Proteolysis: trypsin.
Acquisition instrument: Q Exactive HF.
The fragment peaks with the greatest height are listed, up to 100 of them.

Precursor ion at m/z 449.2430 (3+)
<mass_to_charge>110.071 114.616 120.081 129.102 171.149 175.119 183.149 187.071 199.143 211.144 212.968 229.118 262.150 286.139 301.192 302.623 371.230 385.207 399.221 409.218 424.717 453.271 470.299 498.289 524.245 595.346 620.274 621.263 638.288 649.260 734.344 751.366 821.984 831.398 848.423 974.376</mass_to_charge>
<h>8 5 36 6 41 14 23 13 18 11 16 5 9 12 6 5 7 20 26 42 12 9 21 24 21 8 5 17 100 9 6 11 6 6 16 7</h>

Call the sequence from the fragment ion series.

The neutral mass of the precursor (m/z 449.2430, 3+) is 1344.707 Da.

From a start of water plus a proton (19.018), the y ions read from the C-terminal end:
y1 175.119: +156.101 = R
y2 262.150: +87.031 = S
y3 409.218: +147.068 = F
y4 524.245: +115.027 = D
y5 638.288: +114.043 = N
y6 751.366: +113.078 = L/I
y7 848.423: +97.057 = P
The whole peptide (MH+) lies 497.29 above the last y ion, matching a gap that this step does not resolve

b ions in order from the N-terminus, measured from a proton (1.007):
b2 199.143: +198.136 = possibly V + V
b 385.207: +186.064 = a gap that could be W, or A + D, or E + G
b 498.289: +113.082 = L/I
b 595.346: +97.057 = P

These steps get as far as <gap 198.136><gap 186.064>LPLNDFSR, leaving the gaps open. I and L are not distinguished.

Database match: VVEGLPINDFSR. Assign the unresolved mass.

The gap of 198.136 is VV, calculated 198.137.
The gap of 186.064 is EG, calculated 186.064.
Calculated mass 1344.704 Da; observed 1344.707 Da.

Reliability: almost certain
Fragment assignments: 120.081 = immonium F | 171.149 = a(2)+ | 175.119 = y(1)+ | 183.149 = internal LP-CO | 187.071 = internal EG | 199.143 = b(2)+ | 211.144 = internal LP | 229.118 = internal VE | 262.150 = y(2)+ | 286.139 = internal VEG | 385.207 = b(4)+ | 399.221 = internal VEGL | 409.218 = y(3)+ | 424.717 = y(7)++ | 470.299 = a(5)+ | 498.289 = b(5)+ | 524.245 = y(4)+ | 595.346 = b(6)+ | 620.274 = y(5)-H2O+ | 621.263 = y(5)-NH3+ | 638.288 = y(5)+ | 734.344 = y(6)-NH3+ | 751.366 = y(6)+ | 831.398 = y(7)-NH3+ | 848.423 = y(7)+